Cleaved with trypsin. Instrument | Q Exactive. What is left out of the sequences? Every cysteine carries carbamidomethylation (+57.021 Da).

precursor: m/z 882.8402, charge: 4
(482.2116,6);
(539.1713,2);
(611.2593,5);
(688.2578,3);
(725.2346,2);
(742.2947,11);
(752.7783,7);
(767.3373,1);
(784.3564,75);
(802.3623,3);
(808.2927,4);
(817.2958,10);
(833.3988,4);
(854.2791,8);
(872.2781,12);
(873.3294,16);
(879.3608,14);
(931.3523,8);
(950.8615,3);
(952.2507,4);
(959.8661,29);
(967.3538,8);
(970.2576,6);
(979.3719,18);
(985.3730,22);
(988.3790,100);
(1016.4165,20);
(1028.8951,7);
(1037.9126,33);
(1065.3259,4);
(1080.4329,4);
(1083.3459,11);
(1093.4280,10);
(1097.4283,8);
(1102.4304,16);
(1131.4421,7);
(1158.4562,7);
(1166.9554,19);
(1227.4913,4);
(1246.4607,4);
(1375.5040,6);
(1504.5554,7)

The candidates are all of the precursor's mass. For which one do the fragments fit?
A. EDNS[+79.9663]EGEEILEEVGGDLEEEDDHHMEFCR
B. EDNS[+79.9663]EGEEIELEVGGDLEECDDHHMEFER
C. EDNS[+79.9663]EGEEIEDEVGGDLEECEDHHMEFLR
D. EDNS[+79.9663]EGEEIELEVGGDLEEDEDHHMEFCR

EDNS[+79.9663]EGEEILEEVGGDLEEEDDHHMEFCR, option A. The b and y ions that match come to 20 for A, 12 for B, 2 for C and 18 for D.

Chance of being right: 99%
Marked peaks:
- y3, 482.2116
- y4, 611.2593
- y5, 742.2947
- y6, 879.3608
- y7, 1016.4165
- y8, 1131.4421
- y9, 1246.4607
- y10, 1375.5040
- y10^2+, 688.2578
- y11, 1504.5554
- y11^2+, 752.7783
- y12^2+, 817.2958
- y14^2+, 931.3523
- y15^2+, 959.8661
- y16^2+, 988.3790
- y17^2+, 1037.9126
- y18^2+, 1102.4304
- y19^2+, 1166.9554
- b8, 970.2576
- b9, 1083.3459
- y12-H2O^2+, 808.2927
- y15-H2O^2+, 950.8615
- y16-H2O^2+, 979.3719
- y17-H2O^2+, 1028.8951
- y18-H2O^2+, 1093.4280
- y19-NH3^2+, 1158.4562
- b8-H3PO4, 872.2781
- b8-H2O, 952.2507
- b9-H3PO4, 985.3730
- b9-H2O, 1065.3259
- b11-H3PO4, 1227.4913